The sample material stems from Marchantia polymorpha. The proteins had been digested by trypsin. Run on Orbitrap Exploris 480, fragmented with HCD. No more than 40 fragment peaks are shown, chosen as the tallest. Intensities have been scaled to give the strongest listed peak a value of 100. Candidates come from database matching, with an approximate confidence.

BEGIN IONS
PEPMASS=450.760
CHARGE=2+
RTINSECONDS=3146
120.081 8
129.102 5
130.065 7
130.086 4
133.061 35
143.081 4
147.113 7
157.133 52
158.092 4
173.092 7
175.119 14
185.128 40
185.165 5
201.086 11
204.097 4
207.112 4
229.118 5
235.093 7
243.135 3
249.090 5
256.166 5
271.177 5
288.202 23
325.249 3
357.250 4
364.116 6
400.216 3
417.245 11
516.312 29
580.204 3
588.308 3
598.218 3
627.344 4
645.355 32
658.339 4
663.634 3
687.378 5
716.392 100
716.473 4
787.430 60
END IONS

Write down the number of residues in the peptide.
8 amino acid residues.

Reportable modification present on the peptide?
No reportable modification.

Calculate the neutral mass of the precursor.
899.505 Da = 2 × (m/z − 1.00728).

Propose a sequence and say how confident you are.
#1 LAAEVELR (99%)

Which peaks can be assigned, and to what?
y1 175.119
y2 288.202
y3 417.245
y4 516.312
y5 645.355
y6 716.392
y7 787.430
b2 185.128
b3 256.166
y1-NH3 158.092
y2-NH3 271.177
y3-NH3 400.216
y5-H2O 627.344
a2 157.133
internal AA 143.081
internal AE-CO 173.092
internal AE 201.086
internal EV 229.118
internal EL 243.135